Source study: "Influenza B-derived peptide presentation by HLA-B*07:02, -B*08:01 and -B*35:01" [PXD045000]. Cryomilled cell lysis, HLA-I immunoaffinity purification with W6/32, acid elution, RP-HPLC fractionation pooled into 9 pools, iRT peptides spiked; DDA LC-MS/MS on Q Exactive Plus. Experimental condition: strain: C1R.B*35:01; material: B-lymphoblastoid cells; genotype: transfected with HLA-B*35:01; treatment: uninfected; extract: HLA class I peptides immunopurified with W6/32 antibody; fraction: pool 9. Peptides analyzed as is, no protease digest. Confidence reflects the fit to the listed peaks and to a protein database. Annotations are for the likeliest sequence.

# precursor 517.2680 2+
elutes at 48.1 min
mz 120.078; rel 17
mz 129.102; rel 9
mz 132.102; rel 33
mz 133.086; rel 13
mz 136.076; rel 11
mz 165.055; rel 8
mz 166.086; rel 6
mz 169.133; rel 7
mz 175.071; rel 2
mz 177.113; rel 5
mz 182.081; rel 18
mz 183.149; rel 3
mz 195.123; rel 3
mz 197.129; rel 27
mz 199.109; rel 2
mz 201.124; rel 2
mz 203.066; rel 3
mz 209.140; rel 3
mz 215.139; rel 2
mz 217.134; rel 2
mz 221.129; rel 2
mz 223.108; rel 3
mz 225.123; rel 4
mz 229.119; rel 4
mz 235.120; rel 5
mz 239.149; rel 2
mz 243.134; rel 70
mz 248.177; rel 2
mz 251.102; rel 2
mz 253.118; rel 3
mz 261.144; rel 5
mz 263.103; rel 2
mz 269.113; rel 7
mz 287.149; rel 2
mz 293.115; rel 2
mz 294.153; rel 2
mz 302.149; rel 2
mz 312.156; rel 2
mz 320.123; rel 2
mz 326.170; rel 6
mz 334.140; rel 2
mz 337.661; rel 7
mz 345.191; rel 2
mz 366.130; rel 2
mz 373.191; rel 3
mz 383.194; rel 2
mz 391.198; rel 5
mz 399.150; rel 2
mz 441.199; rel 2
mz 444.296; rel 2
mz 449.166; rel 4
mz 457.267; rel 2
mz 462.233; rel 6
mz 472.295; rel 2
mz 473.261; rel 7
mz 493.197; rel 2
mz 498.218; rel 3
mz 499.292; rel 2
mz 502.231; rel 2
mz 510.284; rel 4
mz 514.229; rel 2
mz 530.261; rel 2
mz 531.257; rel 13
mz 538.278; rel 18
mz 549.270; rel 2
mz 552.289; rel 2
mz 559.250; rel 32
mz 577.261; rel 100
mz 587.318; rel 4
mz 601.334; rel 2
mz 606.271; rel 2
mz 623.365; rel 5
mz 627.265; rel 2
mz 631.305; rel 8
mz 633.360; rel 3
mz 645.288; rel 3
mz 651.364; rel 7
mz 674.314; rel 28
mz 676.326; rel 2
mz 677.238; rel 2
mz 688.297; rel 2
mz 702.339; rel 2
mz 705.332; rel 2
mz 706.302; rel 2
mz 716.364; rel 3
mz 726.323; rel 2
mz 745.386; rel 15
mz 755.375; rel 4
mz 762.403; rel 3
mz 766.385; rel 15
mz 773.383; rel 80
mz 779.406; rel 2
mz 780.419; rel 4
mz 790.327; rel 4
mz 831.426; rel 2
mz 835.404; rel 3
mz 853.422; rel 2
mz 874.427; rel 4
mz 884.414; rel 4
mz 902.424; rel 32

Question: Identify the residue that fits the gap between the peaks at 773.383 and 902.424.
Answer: The gap equals 129.041 and corresponds to glutamate (E), which has a residue mass of 129.043.

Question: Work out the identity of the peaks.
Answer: {"132.102": "y1 +L", "261.144": "y2 +E", "457.267": "y4 +PV", "391.198": "b3 +KFD", "462.233": "b4 +A", "577.261": "b5 +D", "674.314": "b6 +P", "337.661": "b6++", "773.383": "b7 +V", "902.424": "b8 +E", "243.134": "y2-H2O", "373.191": "b3-H2O", "223.108": "b4-NH3++", "559.250": "b5-H2O", "755.375": "b7-H2O", "884.414": "b8-H2O", "248.177": "a2", "549.270": "a5", "745.386": "a7", "874.427": "a8", "169.133": "int. PV-CO", "197.129": "int. PV", "201.124": "int. VE-CO", "229.119": "int. VE", "263.103": "int. FD", "312.156": "int. DPV", "326.170": "int. PVE", "334.140": "int. FDA", "383.194": "int. ADPV", "399.150": "int. DADP", "441.199": "int. DPVE", "449.166": "int. FDAD"}

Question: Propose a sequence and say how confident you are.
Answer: KFDADPVEL, 99%

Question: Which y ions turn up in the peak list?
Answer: y1, y2 and y4.

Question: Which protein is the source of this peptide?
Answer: Glycerophosphocholine phosphodiesterase GPCPD1 (GPCPD1, Q9NPB8), residues 384 to 392.

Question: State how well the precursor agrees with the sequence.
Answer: The m/z calculates to 517.2637, so the error is +8.4 ppm.